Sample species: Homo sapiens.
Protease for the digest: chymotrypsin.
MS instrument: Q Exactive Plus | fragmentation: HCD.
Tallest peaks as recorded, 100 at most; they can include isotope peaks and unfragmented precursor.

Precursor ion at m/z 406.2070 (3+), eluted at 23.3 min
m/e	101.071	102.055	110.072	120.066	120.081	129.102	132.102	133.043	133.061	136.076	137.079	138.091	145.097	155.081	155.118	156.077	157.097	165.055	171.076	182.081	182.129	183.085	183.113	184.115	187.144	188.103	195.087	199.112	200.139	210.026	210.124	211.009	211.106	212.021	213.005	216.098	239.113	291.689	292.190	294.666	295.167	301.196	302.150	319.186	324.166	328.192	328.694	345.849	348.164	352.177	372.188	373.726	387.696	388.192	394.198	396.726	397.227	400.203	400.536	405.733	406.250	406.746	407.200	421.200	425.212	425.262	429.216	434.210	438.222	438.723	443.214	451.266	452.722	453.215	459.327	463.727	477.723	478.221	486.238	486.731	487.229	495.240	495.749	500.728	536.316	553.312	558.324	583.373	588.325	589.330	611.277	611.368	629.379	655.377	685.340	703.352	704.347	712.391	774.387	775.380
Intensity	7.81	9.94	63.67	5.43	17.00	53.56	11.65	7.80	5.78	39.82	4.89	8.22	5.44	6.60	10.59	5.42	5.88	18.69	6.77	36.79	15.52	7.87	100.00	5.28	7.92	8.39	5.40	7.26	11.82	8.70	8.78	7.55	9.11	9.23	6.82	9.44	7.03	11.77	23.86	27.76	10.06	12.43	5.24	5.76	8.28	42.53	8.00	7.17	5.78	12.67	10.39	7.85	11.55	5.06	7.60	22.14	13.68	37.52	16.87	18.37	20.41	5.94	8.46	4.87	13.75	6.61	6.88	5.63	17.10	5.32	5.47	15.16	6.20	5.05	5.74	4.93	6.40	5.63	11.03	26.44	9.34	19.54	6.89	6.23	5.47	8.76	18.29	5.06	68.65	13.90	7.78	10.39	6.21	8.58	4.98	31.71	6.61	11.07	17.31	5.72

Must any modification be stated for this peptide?
Modifications to report: none.

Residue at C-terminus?
Tyrosine, i.e. Y.

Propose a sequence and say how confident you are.
QVNTADHRIY
Confidence: near certain, 99%

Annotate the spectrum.
588.33  y4
110.07  imm H
136.08  imm Y
400.20  prec-H2O 3+
182.08  y1
703.35  y5
294.67  y4 2+
486.73  y8-NH3 2+
495.24  y8 2+
774.39  y6
438.22  y7 2+
400.54  prec-H2O 3+ 13C
451.27  y3
589.33  y4 13C
425.21  b4-H2O
352.18  y5 2+
200.14  a2
387.70  y6 2+
486.24  y8-H2O 2+
295.17  y4 2+ 13C
216.10  int(NT)
487.23  y8-NH3 2+ 13C
211.11  b2-NH3
210.12  b2-H2O
188.10  int(NT-CO)
324.17  b3-H2O
183.09  y1 13C
101.07  a1
611.28  b6-H2O
429.22  y7-H2O 2+
452.72  b8-H2O 2+
438.72  y7 2+ 13C
453.22  b8-NH3 2+
685.34  y5-H2O
137.08  imm Y 13C

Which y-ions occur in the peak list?
y1, y3, y4, y5, y6, y7 and y8.

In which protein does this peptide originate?
FAS-associated factor 2 (FAF2, Q96CS3), residues 70 to 79.

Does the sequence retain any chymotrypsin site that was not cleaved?
Count: 0.